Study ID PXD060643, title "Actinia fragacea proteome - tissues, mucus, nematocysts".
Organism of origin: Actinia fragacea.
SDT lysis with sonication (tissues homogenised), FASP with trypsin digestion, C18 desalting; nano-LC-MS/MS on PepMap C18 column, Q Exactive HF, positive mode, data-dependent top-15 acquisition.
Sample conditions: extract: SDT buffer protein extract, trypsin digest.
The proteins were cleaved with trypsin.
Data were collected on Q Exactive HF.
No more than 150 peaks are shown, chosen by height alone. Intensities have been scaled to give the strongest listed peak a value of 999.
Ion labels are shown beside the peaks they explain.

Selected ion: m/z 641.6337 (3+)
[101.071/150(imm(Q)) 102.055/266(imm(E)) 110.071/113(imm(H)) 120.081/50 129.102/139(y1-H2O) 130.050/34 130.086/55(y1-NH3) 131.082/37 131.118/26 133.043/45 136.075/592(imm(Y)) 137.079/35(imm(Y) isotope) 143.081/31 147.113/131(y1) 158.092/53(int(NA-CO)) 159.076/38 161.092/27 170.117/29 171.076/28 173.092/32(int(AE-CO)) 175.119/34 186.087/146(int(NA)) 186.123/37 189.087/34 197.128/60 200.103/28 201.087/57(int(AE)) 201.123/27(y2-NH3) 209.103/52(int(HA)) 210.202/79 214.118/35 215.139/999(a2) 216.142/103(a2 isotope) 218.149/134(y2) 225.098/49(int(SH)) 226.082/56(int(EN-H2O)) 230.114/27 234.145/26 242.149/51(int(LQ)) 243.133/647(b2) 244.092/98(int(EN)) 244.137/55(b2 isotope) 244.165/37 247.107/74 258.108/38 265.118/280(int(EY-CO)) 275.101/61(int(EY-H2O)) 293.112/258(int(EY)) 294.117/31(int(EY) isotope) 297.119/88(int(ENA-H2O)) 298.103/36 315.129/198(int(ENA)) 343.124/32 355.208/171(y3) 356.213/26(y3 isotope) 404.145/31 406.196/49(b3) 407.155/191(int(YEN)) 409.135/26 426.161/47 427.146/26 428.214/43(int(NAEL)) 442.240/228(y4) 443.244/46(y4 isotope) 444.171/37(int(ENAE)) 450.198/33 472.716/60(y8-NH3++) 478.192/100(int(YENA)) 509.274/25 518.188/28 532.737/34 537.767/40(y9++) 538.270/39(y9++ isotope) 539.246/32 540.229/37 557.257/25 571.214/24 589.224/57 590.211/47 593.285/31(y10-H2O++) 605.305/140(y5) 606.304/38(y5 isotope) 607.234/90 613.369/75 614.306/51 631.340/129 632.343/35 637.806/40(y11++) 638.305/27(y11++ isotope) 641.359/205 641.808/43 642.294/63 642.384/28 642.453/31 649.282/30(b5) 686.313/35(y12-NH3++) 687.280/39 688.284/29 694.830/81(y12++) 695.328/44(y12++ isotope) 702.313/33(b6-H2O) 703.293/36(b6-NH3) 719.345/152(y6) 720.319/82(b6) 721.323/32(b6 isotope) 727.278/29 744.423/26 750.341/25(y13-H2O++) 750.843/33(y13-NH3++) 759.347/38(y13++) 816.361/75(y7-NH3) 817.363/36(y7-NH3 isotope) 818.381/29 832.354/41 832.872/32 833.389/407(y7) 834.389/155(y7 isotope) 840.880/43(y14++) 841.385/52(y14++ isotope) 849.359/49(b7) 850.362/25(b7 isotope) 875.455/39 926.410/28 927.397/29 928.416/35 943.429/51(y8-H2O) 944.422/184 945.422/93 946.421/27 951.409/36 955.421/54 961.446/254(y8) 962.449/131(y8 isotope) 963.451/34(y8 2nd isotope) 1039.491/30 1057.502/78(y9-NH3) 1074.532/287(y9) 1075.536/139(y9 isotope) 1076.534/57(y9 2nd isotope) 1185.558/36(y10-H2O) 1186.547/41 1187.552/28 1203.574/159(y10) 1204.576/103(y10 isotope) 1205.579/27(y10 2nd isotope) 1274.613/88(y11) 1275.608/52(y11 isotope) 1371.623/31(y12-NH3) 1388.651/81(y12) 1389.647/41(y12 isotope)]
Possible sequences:
1. LEYENAELQNNYSHAK [0.99]
Chemical formula: C83H123N23O30 | Mass error: -0.7 ppm | Explained intensity: 76% | Cleavages seen: 14 of 15 | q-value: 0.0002 | Source protein: Major antigen-like (LOC116302483, A0A6P8IMP2) | Position in protein: 500-515 | Measured neutral mass: 1921.879 Da | Order not fixed by the main ion series: L1-E2